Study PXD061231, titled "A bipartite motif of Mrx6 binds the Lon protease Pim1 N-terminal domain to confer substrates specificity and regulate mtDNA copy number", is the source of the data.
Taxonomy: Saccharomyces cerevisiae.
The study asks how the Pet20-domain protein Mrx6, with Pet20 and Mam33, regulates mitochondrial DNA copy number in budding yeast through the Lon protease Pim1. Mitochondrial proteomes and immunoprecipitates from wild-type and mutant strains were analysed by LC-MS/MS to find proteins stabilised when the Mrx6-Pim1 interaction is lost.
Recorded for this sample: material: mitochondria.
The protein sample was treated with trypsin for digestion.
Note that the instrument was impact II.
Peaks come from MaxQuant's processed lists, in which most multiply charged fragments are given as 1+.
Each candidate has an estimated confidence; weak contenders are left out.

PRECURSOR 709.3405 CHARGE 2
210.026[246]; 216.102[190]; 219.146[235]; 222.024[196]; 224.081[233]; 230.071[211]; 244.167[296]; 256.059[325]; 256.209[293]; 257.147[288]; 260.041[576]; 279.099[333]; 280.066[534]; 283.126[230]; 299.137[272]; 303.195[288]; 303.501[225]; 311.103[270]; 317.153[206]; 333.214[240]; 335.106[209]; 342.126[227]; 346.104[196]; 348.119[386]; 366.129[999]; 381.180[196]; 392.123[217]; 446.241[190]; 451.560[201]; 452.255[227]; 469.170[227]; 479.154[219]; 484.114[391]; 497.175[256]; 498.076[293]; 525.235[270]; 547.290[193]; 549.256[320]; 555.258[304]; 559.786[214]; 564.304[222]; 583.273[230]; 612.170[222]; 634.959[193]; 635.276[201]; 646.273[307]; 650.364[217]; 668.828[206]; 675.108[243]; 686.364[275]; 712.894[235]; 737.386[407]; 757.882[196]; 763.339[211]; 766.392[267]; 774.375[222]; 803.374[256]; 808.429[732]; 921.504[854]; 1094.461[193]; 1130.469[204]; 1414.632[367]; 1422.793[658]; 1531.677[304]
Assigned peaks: 279.099 (b2) | 348.119 (b3-H2O) | 366.129 (b3) | 452.255 (y8-H2O²⁺) | 479.154 (b4-H2O) | 497.175 (b4) | 650.364 (y5) | 737.386 (y6) | 808.429 (y7) | 921.504 (y8) | 1130.469 (b10)
Match: YDSMLASYQAIR (confidence 99%)
Modified residues: none; Formula: C62H96N16O20S; Precursor mass error: -3.0 ppm; Backbone bonds with an ion: 7 of 11; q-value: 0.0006; Source protein: Membrane-anchored lipid-binding protein SIP3 (SIP3, P38717); Protein positions: 153-164; Order taken from the database: Y1-D2, Y8-A10, I11-R12